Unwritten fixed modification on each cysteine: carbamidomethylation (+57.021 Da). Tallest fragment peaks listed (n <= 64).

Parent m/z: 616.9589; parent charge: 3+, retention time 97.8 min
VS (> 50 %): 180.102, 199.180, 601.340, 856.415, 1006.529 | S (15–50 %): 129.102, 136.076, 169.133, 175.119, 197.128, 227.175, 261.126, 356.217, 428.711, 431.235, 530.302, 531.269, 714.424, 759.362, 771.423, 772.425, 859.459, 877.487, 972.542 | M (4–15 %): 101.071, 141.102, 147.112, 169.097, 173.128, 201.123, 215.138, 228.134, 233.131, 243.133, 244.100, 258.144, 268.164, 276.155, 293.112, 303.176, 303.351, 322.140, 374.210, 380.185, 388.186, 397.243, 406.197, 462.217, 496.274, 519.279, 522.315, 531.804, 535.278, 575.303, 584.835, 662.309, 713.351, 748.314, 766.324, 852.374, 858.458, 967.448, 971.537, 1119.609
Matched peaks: 175.119: y1 +R | 531.269: y4 +PQM | 662.309: y5 +M | 759.362: y6 +P | 380.185: y6++ | 856.415: y7 +P | 428.711: y7++ | 201.123: b2 +VT | 766.324: b7 | 967.448: y8-NH3 | 748.314: b7-H2O | 173.128: a2 | 322.140: internal TGY | 101.071: immonium Q | 136.076: immonium Y
Match: VTDETGYVQPPMPQMR [fairly confident, 90%]
Calculated monoisotopic mass: 1847.8546 Da
Bond coverage: 7 of 15
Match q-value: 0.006
Measured neutral mass: 1847.855 Da
Residues whose order the peaks leave open: V1-T2, D3-Y7, V8-Q9, P13-M15

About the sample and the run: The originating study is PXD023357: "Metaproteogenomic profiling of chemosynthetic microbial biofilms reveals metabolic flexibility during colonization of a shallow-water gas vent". Recorded for this sample: organism: microbial mat metagenome (Epsilon- and Gammaproteobacteria); material: filamentous microbial biofilm; setting: shallow-water marine gas vent, about 3 m depth; extract: total protein, Laemmli buffer and urea, in-gel trypsin digest; method: label-free nanoLC-MS/MS, C18, Q Exactive HF, data-dependent acquisition. Enzyme: trypsin.